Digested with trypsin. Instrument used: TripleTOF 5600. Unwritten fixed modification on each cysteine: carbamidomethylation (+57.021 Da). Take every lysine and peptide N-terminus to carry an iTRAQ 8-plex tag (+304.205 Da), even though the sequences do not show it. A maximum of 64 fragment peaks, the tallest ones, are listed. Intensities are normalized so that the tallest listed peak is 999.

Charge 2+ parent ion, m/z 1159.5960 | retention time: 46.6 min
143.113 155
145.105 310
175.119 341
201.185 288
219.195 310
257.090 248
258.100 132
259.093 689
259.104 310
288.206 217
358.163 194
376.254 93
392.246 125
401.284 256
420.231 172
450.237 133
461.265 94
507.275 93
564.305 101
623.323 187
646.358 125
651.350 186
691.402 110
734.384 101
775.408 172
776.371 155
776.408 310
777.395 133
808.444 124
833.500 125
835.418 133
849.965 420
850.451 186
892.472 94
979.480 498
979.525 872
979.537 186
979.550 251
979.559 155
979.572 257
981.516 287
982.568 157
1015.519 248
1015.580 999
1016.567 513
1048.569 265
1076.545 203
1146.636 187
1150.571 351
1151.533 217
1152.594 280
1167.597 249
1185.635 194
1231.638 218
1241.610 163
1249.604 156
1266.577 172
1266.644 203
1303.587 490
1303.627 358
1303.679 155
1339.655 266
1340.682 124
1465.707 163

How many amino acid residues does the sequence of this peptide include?
The peptide has 18 residues.

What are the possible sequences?
* SQMTTSFTDPAISMDLLR 99%

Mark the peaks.
175.119	y1+
288.206	y2+
392.246	b1+
401.284	y3+
651.350	b3+
734.384	y6+
835.418	b5-H2O+
1015.580	y9+
1150.571	precursor-H2O++
1231.638	y11+
1303.627	b9+
1465.707	y13+